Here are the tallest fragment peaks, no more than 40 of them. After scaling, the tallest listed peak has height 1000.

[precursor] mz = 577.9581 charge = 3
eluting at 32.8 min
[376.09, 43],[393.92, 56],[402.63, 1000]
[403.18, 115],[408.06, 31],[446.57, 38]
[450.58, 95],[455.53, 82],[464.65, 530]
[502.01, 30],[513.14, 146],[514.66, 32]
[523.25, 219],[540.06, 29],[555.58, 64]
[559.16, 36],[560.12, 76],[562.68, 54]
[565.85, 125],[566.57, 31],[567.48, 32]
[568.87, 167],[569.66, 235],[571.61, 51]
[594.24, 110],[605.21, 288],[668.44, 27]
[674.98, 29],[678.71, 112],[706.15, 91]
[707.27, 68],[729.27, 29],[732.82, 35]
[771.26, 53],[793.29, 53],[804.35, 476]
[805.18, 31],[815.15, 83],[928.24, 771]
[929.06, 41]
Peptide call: SCMVGHEALPLAFTQK
Confidence in the match: near certain
Molecular formula: C76H122N20O22S2; Precursor mass error: +2.3 ppm; Cleavages seen: 11 of 15; Residues the ladder does not order: S1-C2, V4-H6, E7-A8
Peak assignments: 402.63 y7 2+ | 928.24 b9 | 464.65 b9 2+ | 804.35 y7 | 605.21 b12 2+ | 569.66 b11 2+ | 523.25 y4 | 513.14 b10 2+ | 678.71 b13 2+ | 594.24 y5 | 706.15 y13 2+ | 815.15 b8 | 455.53 b9-H2O 2+ | 793.29 b15 2+ | 771.26 y14 2+ | 376.09 y3 | 929.06 b9 M+1 | 559.16 y10 2+ | 805.18 y7 M+1 | 408.06 b8 2+ | 729.27 b14 2+

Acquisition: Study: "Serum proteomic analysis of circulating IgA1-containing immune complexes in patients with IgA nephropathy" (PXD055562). Organism(s): Homo sapiens. Protease used: trypsin. Recorded on LTQ Orbitrap Velos. The fragment scans are low resolution (about ±0.5 m/z).